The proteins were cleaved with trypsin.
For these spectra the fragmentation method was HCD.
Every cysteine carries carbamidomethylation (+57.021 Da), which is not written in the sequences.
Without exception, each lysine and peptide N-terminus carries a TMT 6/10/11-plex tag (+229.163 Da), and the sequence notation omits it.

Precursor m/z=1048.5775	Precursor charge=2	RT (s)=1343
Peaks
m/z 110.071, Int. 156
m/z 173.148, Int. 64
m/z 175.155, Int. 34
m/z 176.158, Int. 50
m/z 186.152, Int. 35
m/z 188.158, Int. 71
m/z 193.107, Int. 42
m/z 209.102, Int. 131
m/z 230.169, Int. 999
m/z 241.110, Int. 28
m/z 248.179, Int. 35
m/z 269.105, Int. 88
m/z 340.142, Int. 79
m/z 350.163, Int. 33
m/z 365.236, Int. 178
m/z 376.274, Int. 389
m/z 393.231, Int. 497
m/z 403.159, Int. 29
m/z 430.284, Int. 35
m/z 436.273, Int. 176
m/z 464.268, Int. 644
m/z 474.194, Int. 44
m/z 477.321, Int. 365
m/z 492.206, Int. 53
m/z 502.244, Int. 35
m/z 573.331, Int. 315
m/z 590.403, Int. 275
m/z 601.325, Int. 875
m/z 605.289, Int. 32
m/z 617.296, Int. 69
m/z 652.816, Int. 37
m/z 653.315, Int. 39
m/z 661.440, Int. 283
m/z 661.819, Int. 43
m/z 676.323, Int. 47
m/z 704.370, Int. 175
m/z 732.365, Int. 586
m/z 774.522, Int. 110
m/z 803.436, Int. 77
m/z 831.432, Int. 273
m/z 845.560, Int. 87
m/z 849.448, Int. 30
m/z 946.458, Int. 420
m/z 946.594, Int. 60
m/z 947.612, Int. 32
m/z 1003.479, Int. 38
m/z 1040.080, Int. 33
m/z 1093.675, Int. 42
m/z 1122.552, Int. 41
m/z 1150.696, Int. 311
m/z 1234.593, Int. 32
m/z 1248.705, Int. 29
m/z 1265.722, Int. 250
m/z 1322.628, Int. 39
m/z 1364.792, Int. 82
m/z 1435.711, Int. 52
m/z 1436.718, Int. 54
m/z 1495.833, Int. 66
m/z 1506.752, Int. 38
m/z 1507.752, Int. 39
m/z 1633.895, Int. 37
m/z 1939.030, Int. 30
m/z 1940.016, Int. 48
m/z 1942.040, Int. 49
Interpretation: YAHMVN(+0.98)GFTALALTK, 0.99
PTMs: deamidation on N6 | Bonds covered: 13 of 14 | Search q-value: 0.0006 | Observed mass: 2095.140 Da | Order taken from the database: F8-T9
Ions assigned: 110.07 = immonium H, 209.10 = internal AH, 230.17 = tag ion, 241.11 = internal HM-CO, 269.11 = internal HM, 340.14 = internal AHM, 365.24 = a_1, 376.27 = y_1, 393.23 = b_1, 403.16 = internal MVN(+0.98)G, 436.27 = a_2, 464.27 = b_2, 477.32 = y_2, 502.24 = b_7²⁺, 573.33 = a_3, 590.40 = y_3, 601.33 = b_3, 617.30 = b_9-H2O²⁺, 652.82 = b_10-H2O²⁺, 653.32 = b_10-H2O²⁺ isotope, 661.44 = y_4, 661.82 = b_10²⁺, 704.37 = a_4, 732.37 = b_4, 774.52 = y_5, 803.44 = a_5, 831.43 = b_5, 845.56 = y_6, 946.46 = b_6, 1003.48 = b_7, 1093.68 = y_8, 1150.70 = y_9, 1248.71 = y_10-NH3, 1265.72 = y_10, 1322.63 = b_10, 1364.79 = y_11, 1435.71 = b_11, 1436.72 = b_11 isotope, 1495.83 = y_12, 1506.75 = b_12, 1507.75 = b_12 isotope